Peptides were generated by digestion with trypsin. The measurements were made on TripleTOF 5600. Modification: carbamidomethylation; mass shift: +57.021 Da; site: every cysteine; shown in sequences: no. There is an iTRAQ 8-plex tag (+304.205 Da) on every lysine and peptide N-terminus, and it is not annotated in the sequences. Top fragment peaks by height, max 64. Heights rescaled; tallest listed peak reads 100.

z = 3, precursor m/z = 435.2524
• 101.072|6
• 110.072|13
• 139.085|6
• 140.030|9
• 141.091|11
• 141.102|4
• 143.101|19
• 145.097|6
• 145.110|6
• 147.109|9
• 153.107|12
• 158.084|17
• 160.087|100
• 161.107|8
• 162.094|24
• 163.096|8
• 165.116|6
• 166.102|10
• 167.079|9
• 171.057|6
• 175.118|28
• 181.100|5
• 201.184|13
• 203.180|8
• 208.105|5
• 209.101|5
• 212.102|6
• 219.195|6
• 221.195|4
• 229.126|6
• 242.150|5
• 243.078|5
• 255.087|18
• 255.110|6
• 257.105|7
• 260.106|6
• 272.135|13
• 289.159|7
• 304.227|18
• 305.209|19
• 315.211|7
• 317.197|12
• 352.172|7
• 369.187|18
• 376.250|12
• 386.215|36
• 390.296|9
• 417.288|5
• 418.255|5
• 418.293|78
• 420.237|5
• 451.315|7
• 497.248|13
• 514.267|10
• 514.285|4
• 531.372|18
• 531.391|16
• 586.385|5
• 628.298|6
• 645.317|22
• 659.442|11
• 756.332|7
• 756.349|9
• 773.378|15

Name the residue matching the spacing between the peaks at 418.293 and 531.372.
Between the peaks lies a gap of 113.079, matching leucine or isoleucine (L/I), for which the residue mass is 113.084.

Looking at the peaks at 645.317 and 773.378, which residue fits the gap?
Spacing 128.061 -> glutamine (Q), residue mass 128.059.

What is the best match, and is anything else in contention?
LIQMQPNR
Estimated confidence: 0.99

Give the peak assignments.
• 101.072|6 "immonium Q"
• 110.072|13 "unknown"
• 139.085|6 "unknown"
• 140.030|9 "unknown"
• 141.091|11 "unknown"
• 141.102|4 "unknown"
• 143.101|19 "unknown"
• 145.097|6 "unknown"
• 145.110|6 "unknown"
• 147.109|9 "unknown"
• 153.107|12 "unknown"
• 158.084|17 "unknown"
• 160.087|100 "unknown"
• 161.107|8 "unknown"
• 162.094|24 "unknown"
• 163.096|8 "unknown"
• 165.116|6 "unknown"
• 166.102|10 "unknown"
• 167.079|9 "unknown"
• 171.057|6 "unknown"
• 175.118|28 "y(1)"
• 181.100|5 "unknown"
• 201.184|13 "unknown"
• 203.180|8 "unknown"
• 208.105|5 "unknown"
• 209.101|5 "unknown"
• 212.102|6 "unknown"
• 219.195|6 "unknown"
• 221.195|4 "unknown"
• 229.126|6 "unknown"
• 242.150|5 "unknown"
• 243.078|5 "unknown"
• 255.087|18 "unknown"
• 255.110|6 "unknown"
• 257.105|7 "unknown"
• 260.106|6 "unknown"
• 272.135|13 "y(2)-NH3"
• 289.159|7 "y(2)"
• 304.227|18 "unknown"
• 305.209|19 "cleaved tag"
• 315.211|7 "unknown"
• 317.197|12 "unknown"
• 352.172|7 "unknown"
• 369.187|18 "y(3)-NH3"
• 376.250|12 "unknown"
• 386.215|36 "y(3)"
• 390.296|9 "a(1)"
• 417.288|5 "unknown"
• 418.255|5 "unknown"
• 418.293|78 "b(1)"
• 420.237|5 "unknown"
• 451.315|7 "unknown"
• 497.248|13 "y(4)-NH3"
• 514.267|10 "y(4)"
• 514.285|4 "unknown"
• 531.372|18 "b(2)"
• 531.391|16 "unknown"
• 586.385|5 "unknown"
• 628.298|6 "y(5)-NH3"
• 645.317|22 "y(5)"
• 659.442|11 "b(3)"
• 756.332|7 "unknown"
• 756.349|9 "y(6)-NH3"
• 773.378|15 "y(6)"

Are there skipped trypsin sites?
Missed sites: 0.

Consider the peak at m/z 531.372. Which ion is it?
The peak at m/z 531.372 is b(2): the first 2 residues (LI), charge 1+.